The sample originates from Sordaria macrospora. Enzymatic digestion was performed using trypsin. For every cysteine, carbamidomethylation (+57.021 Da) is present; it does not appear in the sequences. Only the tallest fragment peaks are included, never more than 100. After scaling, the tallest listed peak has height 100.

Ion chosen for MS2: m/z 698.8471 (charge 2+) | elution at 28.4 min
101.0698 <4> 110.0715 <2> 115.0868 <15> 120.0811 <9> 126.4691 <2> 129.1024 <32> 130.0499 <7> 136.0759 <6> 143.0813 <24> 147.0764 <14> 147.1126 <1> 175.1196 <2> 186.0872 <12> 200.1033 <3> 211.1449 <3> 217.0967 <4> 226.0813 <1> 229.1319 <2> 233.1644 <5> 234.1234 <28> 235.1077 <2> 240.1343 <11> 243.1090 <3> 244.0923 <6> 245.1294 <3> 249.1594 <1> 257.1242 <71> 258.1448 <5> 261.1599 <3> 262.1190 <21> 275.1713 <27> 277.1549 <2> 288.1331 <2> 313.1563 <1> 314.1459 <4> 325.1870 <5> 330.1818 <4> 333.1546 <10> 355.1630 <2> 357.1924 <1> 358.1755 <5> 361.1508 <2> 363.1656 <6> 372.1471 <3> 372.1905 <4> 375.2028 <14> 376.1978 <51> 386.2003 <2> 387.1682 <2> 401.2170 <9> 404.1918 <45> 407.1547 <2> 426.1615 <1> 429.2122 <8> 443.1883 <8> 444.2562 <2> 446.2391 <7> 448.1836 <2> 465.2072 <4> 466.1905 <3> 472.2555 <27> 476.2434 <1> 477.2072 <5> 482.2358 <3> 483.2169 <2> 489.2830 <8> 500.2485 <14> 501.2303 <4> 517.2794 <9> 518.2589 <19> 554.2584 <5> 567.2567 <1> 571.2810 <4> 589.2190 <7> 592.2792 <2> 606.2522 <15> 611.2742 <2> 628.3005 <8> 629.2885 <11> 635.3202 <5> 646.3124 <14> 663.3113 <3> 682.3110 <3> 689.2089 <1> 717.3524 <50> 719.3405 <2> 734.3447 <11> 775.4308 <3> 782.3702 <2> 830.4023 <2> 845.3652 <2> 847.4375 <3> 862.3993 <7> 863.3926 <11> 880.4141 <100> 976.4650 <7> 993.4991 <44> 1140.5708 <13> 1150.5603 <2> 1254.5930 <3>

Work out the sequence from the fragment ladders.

The precursor's neutral mass is 1395.680 Da, given m/z 698.8471 and charge 2+.

y ladder, read from the C-terminal end, beginning with water plus a proton (19.018):
y1 147.0764: +128.0586 = Q
y2 275.1713: +128.0949 = K
y4 518.2589: +243.0876 = a gap that may be D + Q, or E + N, or G + W (this step gives no order)
y5 646.3124: +128.0535 = Q
y6 717.3524: +71.0400 = A
y7 880.4141: +163.0617 = Y
y8 993.4991: +113.0850 = L/I
y9 1140.5708: +147.0717 = F
Last y ion to whole peptide (MH+): 256.12 = tentatively Q + Q

Here is the b series, read from the N-terminus and starting from a proton (1.007):
b2 143.0813: +142.0740 = tentatively A + A
b3 257.1242: +114.0429 = N
b4 404.1918: +147.0676 = F
b5 517.2794: +113.0876 = L/I

That gives (142.0740 Da)NFLYAQ(243.0876 Da)KQ; these steps do not settle the rest. Leu and Ile weigh the same, so both are written L.

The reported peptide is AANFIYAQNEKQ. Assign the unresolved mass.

142.0740 = AA (calculated 142.074)
243.0876 = NE (calculated 243.086)
The whole peptide comes to 1395.678 Da, against 1395.680 measured.

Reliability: 0.99
Peak annotations: 880.4141 -> y7, 257.1242 -> b3, 376.1978 -> a4, 717.3524 -> y6, 404.1918 -> b4, 993.4991 -> y8, 234.1234 -> int. NF-CO, 275.1713 -> y2, 143.0813 -> b2, 262.1190 -> int. NF, 518.2589 -> y4, 115.0868 -> a2, 375.2028 -> int. NFI, 500.2485 -> b5-NH3, 147.0764 -> y1, 646.3124 -> y5, 1140.5708 -> y9, 186.0872 -> int. AN, 629.2885 -> y5-NH3, 863.3926 -> y7-NH3, 734.3447 -> b7-NH3, 333.1546 -> int. ANF, 517.2794 -> b5, 120.0811 -> immonium F, 489.2830 -> a5, 443.1883 -> int. AQNE, 628.3005 -> y5-H2O, 130.0499 -> y1-NH3, 446.2391 -> int. ANFI, 244.0923 -> int. NE, 363.1656 -> int. YAQ, 136.0759 -> immonium Y, 233.1644 -> int. FI-CO, 258.1448 -> y2-NH3, 477.2072 -> int. YAQN, 101.0698 -> immonium Q, 372.1905 -> int. NEK, 501.2303 -> y4-NH3, 314.1459 -> int. AQN, 261.1599 -> int. FI, 200.1033 -> int. AQ, 663.3113 -> b6-NH3, 243.1090 -> int. QN, 387.1682 -> b4-NH3, 277.1549 -> int. IY, 386.2003 -> y3-H2O, 235.1077 -> int. YA, 229.1319 -> a3, 249.1594 -> int. IY-CO, 226.0813 -> int. NE-H2O